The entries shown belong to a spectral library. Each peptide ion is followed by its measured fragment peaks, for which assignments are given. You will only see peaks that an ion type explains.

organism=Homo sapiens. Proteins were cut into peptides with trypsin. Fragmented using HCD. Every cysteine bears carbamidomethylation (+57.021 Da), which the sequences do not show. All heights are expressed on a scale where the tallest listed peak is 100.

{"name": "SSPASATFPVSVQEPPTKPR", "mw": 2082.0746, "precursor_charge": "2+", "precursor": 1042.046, "x": [169.097,238.119,254.114,256.129,272.172,327.167,343.161,424.256,428.214,483.222,575.284,584.268,667.878,695.421,731.335,824.464,952.524,1051.592,1052.594,1138.622,1139.626,1334.744,1481.819,1582.864], "intensity": [14.5,12.1,8.9,20.2,14.2,10.2,8.8,9.2,8.0,7.3,6.7,10.3,8.3,88.3,8.8,10.3,13.8,7.2,8.5,20.1,22.8,100.0,16.8,9.2], "ion": ["internal-PA","internal-SPA-H2O","b3-H2O","internal-SPA","y2","internal-PASA","b4","internal-PPTK","internal-PASAT","b6-H2O","internal-PASATF","b7-H2O","y12²⁺","y6","b8-H2O","y7","y8","y9","y9 M+1","y10","y10 M+1","y12","y13","y14"]}
Estimated probability: 99%

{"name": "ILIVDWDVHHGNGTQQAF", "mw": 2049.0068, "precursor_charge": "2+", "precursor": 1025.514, "x": [101.072,110.072,120.081,166.087,185.165,199.181,213.160,227.176,237.124,328.187,340.260,347.172,401.181,516.210,770.386,834.416,855.461,959.433,1079.465,1096.491,1195.563,1310.584,1496.675,1611.686], "intensity": [7.1,4.4,9.6,9.2,8.7,39.7,6.2,100.0,6.1,11.7,25.3,7.7,4.9,6.3,5.8,6.0,5.9,15.6,4.5,10.1,5.7,4.5,6.9,11.3], "ion": ["imm. Q","imm. H","imm. F","y1","internal-IV-CO","a2","internal-IV","b2","y2","internal-IVD","b3","y3-H2O","internal-VDW","internal-VDWD","b14-H2O²⁺","b15-H2O²⁺","b7","y9","y10-NH3","y10","y11","y12","y13","y14"]}
Estimated probability: 99%